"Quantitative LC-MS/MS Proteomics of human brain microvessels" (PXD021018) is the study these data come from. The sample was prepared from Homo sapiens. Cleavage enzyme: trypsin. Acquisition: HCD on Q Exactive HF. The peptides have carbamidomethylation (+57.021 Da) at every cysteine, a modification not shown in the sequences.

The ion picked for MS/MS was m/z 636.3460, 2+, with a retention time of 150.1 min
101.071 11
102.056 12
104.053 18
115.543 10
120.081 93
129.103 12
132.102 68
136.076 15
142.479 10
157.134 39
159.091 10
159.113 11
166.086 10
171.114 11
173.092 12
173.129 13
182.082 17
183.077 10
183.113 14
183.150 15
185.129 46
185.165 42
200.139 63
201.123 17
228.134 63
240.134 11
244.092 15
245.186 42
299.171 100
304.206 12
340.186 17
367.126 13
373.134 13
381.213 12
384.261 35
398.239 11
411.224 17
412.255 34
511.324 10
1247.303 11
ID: ALNIVDQEGSLL, 99%
PTMs: none
Chemical formula: C55H94N14O20
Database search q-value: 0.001
Neutral mass: 1270.677 Da
Peak assignments: 132.10 = y1, 245.19 = y2, 185.13 = b2, 299.17 = b3, 412.26 = b4, 511.32 = b5, 157.13 = a2, 384.26 = a4, 373.13 = int(DQE), 101.07 = imm Q, 102.06 = imm E